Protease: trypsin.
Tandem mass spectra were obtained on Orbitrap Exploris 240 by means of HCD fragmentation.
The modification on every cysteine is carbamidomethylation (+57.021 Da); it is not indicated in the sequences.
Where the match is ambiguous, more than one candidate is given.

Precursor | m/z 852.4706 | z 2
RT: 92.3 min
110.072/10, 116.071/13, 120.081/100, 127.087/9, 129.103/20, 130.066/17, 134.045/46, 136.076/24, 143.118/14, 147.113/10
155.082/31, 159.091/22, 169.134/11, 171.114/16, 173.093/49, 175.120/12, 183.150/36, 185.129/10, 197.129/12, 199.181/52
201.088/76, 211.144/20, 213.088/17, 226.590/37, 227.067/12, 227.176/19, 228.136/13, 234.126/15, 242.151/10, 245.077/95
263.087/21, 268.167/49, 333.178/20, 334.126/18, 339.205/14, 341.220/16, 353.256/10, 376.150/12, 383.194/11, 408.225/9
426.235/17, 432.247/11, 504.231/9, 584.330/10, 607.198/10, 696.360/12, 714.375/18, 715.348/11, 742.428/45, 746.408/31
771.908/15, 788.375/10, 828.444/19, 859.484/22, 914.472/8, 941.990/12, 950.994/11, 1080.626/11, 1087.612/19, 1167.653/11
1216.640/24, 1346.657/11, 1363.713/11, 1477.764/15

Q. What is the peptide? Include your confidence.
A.
1. IINFEDLISNIVADK (99%)

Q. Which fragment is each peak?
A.
120.081 imm(F)
129.103 y1-H2O
147.113 y1
199.181 a2
227.176 b2
333.178 y3
341.220 b3
432.247 y4
746.408 y7
859.484 y8
1087.612 y10
1216.640 y11
1363.713 y12
1477.764 y13